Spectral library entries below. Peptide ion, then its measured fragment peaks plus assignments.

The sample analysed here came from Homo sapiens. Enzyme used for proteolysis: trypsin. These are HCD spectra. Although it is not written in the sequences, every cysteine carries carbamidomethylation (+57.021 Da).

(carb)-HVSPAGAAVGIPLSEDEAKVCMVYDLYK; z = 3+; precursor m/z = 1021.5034
129.1024; 19% [y1-H2O]
130.0866; 14% [y1-NH3]
136.0758; 17% [imm Y]
153.0770; 59% [a1]
181.0720; 100% [b1]
209.1397; 40%
226.1190; 21% [PAG internal]
228.1345; 16% [AVG internal]
235.1191; 18%
237.1349; 44%
276.1458; 21%
280.1403; 89% [b2]
297.1556; 29% [PAGA internal]
299.1732; 15% [GAAV internal]
306.1574; 23%
310.1758; 40% [y2]
324.1674; 24%
327.2038; 15%
350.1451; 75%
356.1945; 17%
367.1723; 56% [b3]
367.6837; 14% [b8(2+)]
368.1925; 46% [PAGAA internal]
391.1478; 24% [VCM internal]
423.2612; 26% [y3]
425.2155; 15%
455.2255; 16%
467.2598; 33% [PAGAAV internal]
496.2901; 19%
524.2822; 41%
538.2898; 17% [y4]
542.2474; 19% [PLSED internal]
554.2944; 24%
575.2598; 14%
609.3709; 16%
611.3155; 16%
637.3677; 30%
646.2971; 15%
663.3241; 17% [b7]
701.3556; 17% [y5]
724.4025; 16%
734.3613; 22% [b8]
742.3300; 18%
847.4478; 23%
870.4290; 19%
873.4287; 15%
890.4523; 23% [b10]
925.9289; 14%
960.5212; 29%
982.0397; 28%
1003.5410; 23% [b11]
1030.4886; 80% [y17(2+)]
1091.4889; 30% [y8]
1125.6378; 18%
1190.5503; 33% [y9]
1318.6667; 25% [y10]
1360.6461; 14%
1389.6981; 19% [y11]
1393.2079; 15%
1466.8434; 14%
1637.7330; 16%
1651.9149; 23%
1849.8513; 17% [y15]
1963.1229; 16%
Match confidence: secure, 99%

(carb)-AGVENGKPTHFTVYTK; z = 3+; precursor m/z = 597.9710
129.0651; 7%
129.1015; 100% [y1-H2O]
130.0856; 16% [y1-NH3]
136.0750; 11% [imm Y]
147.1121; 28% [y1]
157.0598; 6%
157.0964; 9% [GV internal]
172.0709; 25% [b2]
186.1227; 28% [GK internal]
200.1385; 8%
201.1222; 6% [TV internal]
203.0653; 12%
226.0811; 8% [EN-H2O internal]
226.1174; 9%
228.1330; 9%
229.1170; 6% [VE internal]
230.1488; 10% [y2-H2O]
243.1439; 24% [a3]
244.0915; 6% [EN internal]
248.1591; 34% [y2]
265.1285; 5%
271.1386; 14% [b3]
282.1545; 5%
283.1386; 16%
286.1379; 5% [GVE internal]
300.1652; 5% [NGK internal]
332.1076; 6%
336.1647; 6% [PTH internal]
394.1696; 14%
403.1436; 6%
411.1967; 6%
411.2217; 25% [y3]
412.1800; 5%
416.2344; 4%
448.2346; 8% [y7(2+)]
487.2888; 6%
497.7371; 8%
510.2902; 9% [y4]
545.3319; 5%
547.2844; 20% [y9(2+)]
561.3376; 8%
562.3392; 14%
566.2689; 7%
584.2778; 7% [PTHFT internal]
611.3361; 20% [y5]
639.8401; 6% [y11(2+)]
665.3361; 18%
683.3479; 12% [PTHFTV internal]
691.4369; 7%
696.8629; 12% [y12(2+)]
743.8674; 6%
752.3787; 16% [y13-H2O(2+)]
758.4041; 21% [y6]
761.3853; 15% [y13(2+)]
790.5012; 7%
791.5057; 7%
839.4315; 10% [y15(2+)]
846.4109; 9%
861.5449; 6%
895.4620; 8% [y7]
903.5070; 4%
947.4567; 6%
1075.5504; 8% [y9-H2O]
1093.5607; 63% [y9]
Match confidence: secure, 99%